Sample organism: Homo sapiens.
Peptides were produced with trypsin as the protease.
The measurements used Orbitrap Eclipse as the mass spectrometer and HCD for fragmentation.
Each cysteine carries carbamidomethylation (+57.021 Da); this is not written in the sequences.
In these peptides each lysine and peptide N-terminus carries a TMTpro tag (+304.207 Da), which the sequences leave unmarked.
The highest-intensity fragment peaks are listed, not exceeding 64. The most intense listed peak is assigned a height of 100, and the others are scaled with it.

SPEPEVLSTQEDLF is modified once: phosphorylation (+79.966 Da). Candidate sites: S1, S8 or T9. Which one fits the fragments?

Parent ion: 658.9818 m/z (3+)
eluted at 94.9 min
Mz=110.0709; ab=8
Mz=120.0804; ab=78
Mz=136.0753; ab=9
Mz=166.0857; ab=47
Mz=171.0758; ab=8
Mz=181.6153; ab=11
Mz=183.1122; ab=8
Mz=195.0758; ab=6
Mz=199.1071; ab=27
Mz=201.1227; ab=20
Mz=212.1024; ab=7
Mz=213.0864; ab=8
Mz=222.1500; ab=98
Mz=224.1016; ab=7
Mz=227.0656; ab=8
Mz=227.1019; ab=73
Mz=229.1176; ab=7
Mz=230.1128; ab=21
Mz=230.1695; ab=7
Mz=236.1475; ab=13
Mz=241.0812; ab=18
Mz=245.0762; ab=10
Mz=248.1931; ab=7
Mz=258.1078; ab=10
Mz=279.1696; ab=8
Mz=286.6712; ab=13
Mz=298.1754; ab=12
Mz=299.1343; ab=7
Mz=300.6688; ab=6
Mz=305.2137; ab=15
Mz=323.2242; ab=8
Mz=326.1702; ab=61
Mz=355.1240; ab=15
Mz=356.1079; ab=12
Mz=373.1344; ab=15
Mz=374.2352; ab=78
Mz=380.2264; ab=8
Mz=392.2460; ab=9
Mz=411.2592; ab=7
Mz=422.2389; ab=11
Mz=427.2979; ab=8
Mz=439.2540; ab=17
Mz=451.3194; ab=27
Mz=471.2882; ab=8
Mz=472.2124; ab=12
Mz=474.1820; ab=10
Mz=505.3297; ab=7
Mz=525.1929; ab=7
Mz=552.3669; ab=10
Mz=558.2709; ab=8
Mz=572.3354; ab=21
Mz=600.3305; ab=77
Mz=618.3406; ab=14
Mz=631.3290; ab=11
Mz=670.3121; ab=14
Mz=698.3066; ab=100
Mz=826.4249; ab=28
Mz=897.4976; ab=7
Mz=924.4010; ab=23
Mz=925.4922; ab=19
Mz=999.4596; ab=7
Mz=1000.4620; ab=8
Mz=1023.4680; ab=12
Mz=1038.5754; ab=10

Position of the modification: S1. Written out: S(+79.97)PEPEVLSTQEDLF. Ion(s) b1+ at 472.2124, b3+ at 698.3066 and b5+ at 924.4010: match for S1, no match for S8. A fit to b1+ at 472.2124, b3+ at 698.3066 and b5+ at 924.4010 is obtained with S1 and not with T9.

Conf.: confident, 99%
Peak annotations: y1+ = 166.09, y2+ = 279.17, b1+ = 472.21, b3+ = 698.31, b5+ = 924.40, b6+ = 1023.47, b2-H3PO4+ = 471.29, b3-H3PO4+ = 600.33, b5-H3PO4+ = 826.42, b6-H3PO4+ = 925.49, b7-H3PO4+ = 1038.58, a3+ = 670.31, internal PEV = 326.17, internal QED-H2O = 355.12, internal QED = 373.13, internal PEVL = 439.25, internal TQED = 474.18, Imm-F = 120.08, cleaved tag = 305.21